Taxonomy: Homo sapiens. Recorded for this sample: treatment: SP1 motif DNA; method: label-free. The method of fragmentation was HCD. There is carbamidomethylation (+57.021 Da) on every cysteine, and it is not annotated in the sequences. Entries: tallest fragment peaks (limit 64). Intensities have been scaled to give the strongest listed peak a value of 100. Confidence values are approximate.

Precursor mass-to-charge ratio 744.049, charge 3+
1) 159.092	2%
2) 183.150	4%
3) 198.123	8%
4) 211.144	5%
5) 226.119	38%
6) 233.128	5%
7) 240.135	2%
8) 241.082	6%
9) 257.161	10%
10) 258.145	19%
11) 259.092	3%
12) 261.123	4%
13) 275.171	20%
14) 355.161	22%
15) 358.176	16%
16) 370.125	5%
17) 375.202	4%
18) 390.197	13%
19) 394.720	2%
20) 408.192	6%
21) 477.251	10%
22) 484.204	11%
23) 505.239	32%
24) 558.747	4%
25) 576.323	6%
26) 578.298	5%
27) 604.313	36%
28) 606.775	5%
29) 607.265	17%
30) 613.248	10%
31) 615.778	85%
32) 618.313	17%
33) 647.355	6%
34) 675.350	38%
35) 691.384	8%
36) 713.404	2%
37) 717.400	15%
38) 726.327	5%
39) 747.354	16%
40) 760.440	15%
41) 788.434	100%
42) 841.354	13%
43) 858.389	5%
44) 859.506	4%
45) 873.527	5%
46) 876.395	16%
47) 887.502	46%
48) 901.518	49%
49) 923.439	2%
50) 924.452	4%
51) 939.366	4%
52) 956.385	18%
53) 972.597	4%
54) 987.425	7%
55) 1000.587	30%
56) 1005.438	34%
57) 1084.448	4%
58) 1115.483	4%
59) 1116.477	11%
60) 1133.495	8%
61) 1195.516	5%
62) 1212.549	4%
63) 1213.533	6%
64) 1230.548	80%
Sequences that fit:
- IPPYFVALVPQEEELDDQK (confidence 99%)
PTMs: none; Formula: C103H156N22O33; Calculated mass: 2229.1205 Da; Intensity explained: 83%; Backbone bonds with an ion: 12 of 18; Protein: X-ray repair cross-complementing protein 6 (XRCC6, P12956); Position in protein: 406-424; Species: Homo sapiens; Measured neutral mass: 2229.125 Da
Annotated peaks:
788.434 b7
615.778 y10(2+)
1230.548 y10
901.518 b8
675.350 internal PPYFVA
226.119 internal PQ
604.313 internal PPYFV
1005.438 y8
1000.587 b9
355.161 internal PQE
275.171 y2
258.145 y2-NH3
607.265 y10-NH3(2+)
618.313 y5
358.176 internal PPY
747.354 y6
876.395 y7
717.400 b6
760.440 a7
390.197 y3
1116.477 y9-NH3
484.204 internal PQEE
613.248 internal PQEEE
257.161 y2-H2O
198.123 internal PQ-CO
691.384 internal PYFVAL
1133.495 y9
987.425 y8-H2O
241.082 internal EE-H2O
1213.533 y10-NH3
408.192 internal PYF
606.775 y10-H2O(2+)
873.527 a8
578.298 internal PYFVA
726.327 internal PQEEEL
858.389 y7-H2O
211.144 b2
233.128 internal PY-CO
183.150 a2
261.123 internal PY
1212.549 y10-H2O
972.597 a9
1115.483 y9-H2O
259.092 internal EE